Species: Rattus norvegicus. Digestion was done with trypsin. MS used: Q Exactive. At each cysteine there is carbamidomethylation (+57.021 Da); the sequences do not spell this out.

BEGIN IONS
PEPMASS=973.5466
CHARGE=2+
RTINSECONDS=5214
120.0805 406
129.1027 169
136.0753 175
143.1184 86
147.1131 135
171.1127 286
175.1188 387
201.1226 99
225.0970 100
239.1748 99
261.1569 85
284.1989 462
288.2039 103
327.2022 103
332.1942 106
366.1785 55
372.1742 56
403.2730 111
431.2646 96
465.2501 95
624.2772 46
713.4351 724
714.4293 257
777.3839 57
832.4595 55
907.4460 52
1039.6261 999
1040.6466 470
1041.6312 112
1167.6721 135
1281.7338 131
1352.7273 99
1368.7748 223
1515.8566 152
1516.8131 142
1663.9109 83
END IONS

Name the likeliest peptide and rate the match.
VAIFFSNQPTKPSLQLR, probability 99%

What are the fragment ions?
* 175.12 = y1
* 288.20 = y2
* 713.44 = y6
* 1039.63 = y9
* 1167.67 = y10
* 1281.73 = y11
* 1368.77 = y12
* 1515.86 = y13
* 171.11 = b2
* 284.20 = b3
* 431.26 = b4
* 143.12 = a2
* 403.27 = a4
* 201.12 = internal SL
* 327.20 = internal PTK
* 120.08 = imm(F)

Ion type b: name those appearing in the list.
b2, b3 and b4.

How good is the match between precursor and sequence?
The m/z calculates to 973.5465, so the error is +0.1 ppm.